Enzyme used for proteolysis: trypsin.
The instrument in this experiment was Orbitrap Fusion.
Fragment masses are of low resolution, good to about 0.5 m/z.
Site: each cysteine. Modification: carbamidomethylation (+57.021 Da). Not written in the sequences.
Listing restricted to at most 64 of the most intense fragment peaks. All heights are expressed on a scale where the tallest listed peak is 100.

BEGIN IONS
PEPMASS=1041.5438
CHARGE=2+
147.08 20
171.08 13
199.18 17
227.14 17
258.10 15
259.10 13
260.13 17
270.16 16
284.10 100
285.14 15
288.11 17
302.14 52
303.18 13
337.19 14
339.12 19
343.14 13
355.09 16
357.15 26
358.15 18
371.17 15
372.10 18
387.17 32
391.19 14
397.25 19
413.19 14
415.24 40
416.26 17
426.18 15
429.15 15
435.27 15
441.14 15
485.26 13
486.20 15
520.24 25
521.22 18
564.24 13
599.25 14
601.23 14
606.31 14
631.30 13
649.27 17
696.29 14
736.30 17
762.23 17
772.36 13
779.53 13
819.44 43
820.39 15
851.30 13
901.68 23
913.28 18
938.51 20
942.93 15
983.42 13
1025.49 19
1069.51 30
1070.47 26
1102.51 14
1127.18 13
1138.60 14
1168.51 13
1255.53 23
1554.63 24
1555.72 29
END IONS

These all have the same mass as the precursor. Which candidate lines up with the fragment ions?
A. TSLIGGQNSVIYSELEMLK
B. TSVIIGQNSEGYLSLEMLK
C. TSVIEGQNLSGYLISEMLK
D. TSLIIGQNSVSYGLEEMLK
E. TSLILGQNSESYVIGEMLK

Best fit: D

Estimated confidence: near certain, 99%
What each peak is:
y1: 147.08
b2-H2O: 171.08
y2: 260.13
b3-H2O: 284.10
b3: 302.14
a4: 387.17
y3: 391.19
b4-H2O: 397.25
b4: 415.24
y4: 520.24
y5-H2O: 631.30
y5: 649.27
b7-NH3: 696.29
y7: 819.44
y7 13C: 820.39
y9: 1069.51
y10: 1168.51
y11: 1255.53
y14: 1554.63